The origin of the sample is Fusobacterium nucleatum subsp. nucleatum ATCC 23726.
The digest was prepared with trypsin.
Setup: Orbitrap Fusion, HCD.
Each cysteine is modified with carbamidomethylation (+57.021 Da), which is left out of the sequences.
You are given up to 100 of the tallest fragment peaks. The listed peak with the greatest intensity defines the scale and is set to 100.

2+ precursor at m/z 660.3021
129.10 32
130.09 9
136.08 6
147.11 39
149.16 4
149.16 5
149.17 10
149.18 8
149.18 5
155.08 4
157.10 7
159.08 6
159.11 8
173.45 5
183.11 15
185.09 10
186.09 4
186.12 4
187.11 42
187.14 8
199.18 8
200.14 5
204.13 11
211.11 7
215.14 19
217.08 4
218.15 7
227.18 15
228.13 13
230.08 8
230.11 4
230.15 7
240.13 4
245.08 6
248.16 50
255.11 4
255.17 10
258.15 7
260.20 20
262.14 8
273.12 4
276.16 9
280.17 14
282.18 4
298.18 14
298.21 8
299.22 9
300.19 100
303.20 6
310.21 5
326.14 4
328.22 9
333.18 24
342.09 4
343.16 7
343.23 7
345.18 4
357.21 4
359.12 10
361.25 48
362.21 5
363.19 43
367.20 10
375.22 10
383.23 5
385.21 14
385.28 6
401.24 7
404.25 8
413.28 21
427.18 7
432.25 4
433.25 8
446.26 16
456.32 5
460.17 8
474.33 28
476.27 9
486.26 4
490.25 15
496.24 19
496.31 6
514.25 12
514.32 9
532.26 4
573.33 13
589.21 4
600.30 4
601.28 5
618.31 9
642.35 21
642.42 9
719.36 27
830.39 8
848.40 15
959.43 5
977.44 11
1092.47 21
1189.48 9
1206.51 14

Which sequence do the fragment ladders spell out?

With m/z 660.3021 and charge 2+, the precursor has a neutral mass of 1318.590 Da.

y series | from C-terminus | start H2O + H+ (19.018):
y1 147.11: +128.09 = K
y2 260.20: +113.09 = L/I
y3 375.22: +115.02 = D
y4 490.25: +115.03 = D
y5 618.31: +128.06 = Q
y6 719.36: +101.05 = T
y7 848.40: +129.04 = E
y8 977.44: +129.04 = E
y9 1092.47: +115.03 = D
y10 1206.51: +114.04 = N
From the final y ion to the whole peptide (MH+): 113.09 = L/I

b fragments, read from the N-terminus, starting with one proton (1.007):
b2 228.13: +227.12 = possibly A + R, or L/I + N, or Q + V
b3 343.16: +115.03 = D

The spectrum matches INDEETQDDLK, whose calculated mass is 1318.589 Da. Telling L from I takes more than these masses.

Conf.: high
Ion assignments: 129.10 [y1-H2O], 130.09 [y1-NH3], 147.11 [y1], 200.14 [a2], 211.11 [b2-NH3], 228.13 [b2], 260.20 [y2], 326.14 [b3-NH3], 343.16 [b3], 357.21 [y3-H2O], 359.12 [NDE internal], 375.22 [y3], 460.17 [TQDD internal], 490.25 [y4], 600.30 [y5-H2O], 601.28 [y5-NH3], 618.31 [y5], 719.36 [y6], 830.39 [y7-H2O], 848.40 [y7], 959.43 [y8-H2O], 977.44 [y8], 1092.47 [y9], 1189.48 [y10-NH3], 1206.51 [y10]